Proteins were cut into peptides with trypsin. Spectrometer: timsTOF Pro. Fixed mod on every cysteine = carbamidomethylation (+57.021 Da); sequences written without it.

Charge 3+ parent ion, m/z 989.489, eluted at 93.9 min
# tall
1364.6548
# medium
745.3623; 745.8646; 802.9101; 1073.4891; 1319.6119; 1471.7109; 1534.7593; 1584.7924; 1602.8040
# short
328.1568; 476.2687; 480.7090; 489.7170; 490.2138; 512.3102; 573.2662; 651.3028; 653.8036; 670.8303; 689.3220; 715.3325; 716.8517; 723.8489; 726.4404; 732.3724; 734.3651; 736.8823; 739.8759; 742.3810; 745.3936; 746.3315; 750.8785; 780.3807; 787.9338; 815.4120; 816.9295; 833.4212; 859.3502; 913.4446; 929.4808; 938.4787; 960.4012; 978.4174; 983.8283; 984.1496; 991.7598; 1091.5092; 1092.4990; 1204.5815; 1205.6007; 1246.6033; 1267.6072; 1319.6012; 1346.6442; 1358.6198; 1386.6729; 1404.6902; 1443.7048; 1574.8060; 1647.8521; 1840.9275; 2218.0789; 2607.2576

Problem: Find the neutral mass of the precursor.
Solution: Applying (m/z − 1.00728) × 3 yields 2965.445 Da.

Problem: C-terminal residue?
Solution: That is lysine (K).

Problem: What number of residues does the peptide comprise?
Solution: The peptide is 27 residues long.

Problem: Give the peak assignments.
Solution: 476.2687 -> y4 | 480.7090 -> b9-H2O²⁺ | 489.7170 -> b9²⁺ | 651.3028 -> b12-H2O²⁺ | 716.8517 -> b13²⁺ | 734.3651 -> y6 | 745.3623 -> b14²⁺ | 745.8646 -> b14²⁺ M+1 | 746.3315 -> b7 | 815.4120 -> y7-H2O | 833.4212 -> y7 | 859.3502 -> b8-H2O | 929.4808 -> b18²⁺ | 938.4787 -> y17²⁺ | 960.4012 -> b9-H2O | 978.4174 -> b9 | 983.8283 -> p-NH3³⁺ | 1073.4891 -> b10-H2O | 1091.5092 -> b10 | 1092.4990 -> y9-NH3 | 1204.5815 -> b11 | 1267.6072 -> y11 | 1319.6119 -> b12 | 1346.6442 -> y12-H2O | 1364.6548 -> y12 | 1471.7109 -> b14-H2O | 1534.7593 -> y14 | 1574.8060 -> a15 | 1584.7924 -> b15-H2O | 1602.8040 -> b15 | 1647.8521 -> y15

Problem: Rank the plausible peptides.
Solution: NDKTDATMTILDIGLPTGFEVEETDLK (prob. 0.99)

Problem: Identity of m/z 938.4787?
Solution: Ion: y17²⁺. m/z: 938.4787. Corresponds to the last 17 residues (LDIGLPTGFEVEETDLK), charge 2+.

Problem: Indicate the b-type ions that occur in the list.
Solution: b7, b9, b10, b11, b12, b13, b14, b15 and b18.

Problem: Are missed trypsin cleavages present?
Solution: Yes, 1; the enzyme did not cut after K3.